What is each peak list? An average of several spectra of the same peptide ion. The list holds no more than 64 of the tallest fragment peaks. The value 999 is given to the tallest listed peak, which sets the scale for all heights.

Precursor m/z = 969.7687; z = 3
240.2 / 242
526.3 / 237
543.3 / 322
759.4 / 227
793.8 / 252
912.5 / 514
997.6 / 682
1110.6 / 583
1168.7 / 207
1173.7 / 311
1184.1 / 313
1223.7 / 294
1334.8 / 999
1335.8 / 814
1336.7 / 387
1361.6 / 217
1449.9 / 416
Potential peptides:
1. IGDEQSEEDADDGPPELLFVHGGHTDK (90%)
Mods: none | Formula: C123H183N33O49 | Calculated monoisotopic mass: 2906.2842 Da | Explained intensity: 72% | Cleavages seen: 7 of 26
Fragment ions: y9 at 997.6, y10 at 1110.6, y11 at 1223.7, y13 at 1449.9, b5 at 543.3, b7 at 759.4, b13 at 1361.6, y12-H2O at 1334.8, b5-NH3 at 526.3, y15-H2O²⁺ or y15-NH3²⁺ at 793.8, y12-H2O+i at 1335.8

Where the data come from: The material is from Zea mays. These are HCD spectra. Fragment masses are of low resolution, good to about 0.5 m/z.